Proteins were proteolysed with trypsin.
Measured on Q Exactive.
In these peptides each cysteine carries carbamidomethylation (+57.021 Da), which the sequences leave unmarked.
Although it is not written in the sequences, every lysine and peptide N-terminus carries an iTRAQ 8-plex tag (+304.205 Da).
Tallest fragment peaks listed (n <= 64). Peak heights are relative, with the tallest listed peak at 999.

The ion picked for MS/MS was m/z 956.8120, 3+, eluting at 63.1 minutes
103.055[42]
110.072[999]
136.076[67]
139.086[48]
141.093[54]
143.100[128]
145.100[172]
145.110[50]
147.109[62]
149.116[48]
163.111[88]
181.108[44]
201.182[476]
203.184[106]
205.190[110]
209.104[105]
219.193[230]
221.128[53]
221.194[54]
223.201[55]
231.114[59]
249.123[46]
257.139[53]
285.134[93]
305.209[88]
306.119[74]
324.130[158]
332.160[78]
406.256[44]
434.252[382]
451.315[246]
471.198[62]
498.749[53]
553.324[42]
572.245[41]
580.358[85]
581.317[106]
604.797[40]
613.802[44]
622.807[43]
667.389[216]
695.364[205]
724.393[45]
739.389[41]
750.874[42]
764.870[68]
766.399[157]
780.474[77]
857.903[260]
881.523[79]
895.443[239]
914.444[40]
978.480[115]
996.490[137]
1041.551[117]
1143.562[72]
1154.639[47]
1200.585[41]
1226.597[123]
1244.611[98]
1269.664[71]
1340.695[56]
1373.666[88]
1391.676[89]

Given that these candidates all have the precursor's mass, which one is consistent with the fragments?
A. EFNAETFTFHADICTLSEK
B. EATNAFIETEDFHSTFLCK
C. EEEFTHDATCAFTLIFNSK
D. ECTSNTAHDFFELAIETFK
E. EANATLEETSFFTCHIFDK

The answer is A, EFNAETFTFHADICTLSEK.

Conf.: very strong
Marked peaks: 451.315 = y1, 580.358 = y2, 667.389 = y3, 780.474 = y4, 881.523 = y5, 1041.551 = y6, 1154.639 = y7, 1269.664 = y8, 1340.695 = y9, 739.389 = y10++, 434.252 = b1, 581.317 = b2, 695.364 = b3, 766.399 = b4, 895.443 = b5, 996.490 = b6, 1143.562 = b7, 1244.611 = b8, 1391.676 = b9, 764.870 = b10++, 857.903 = b12++, 914.444 = b13++, 978.480 = b6-H2O, 1226.597 = b8-H2O, 1373.666 = b9-H2O, 406.256 = a1, 553.324 = a2, 181.108 = internal-HA-CO, 209.104 = internal-HA, 221.128 = internal-TF-CO, 231.114 = internal-TF-H2O, 249.123 = internal-TF, 257.139 = internal-FH-CO, 285.134 = internal-FH, 324.130 = internal-HAD, 471.198 = internal-FHAD, 110.072 = imm. H, 305.209 = intact tag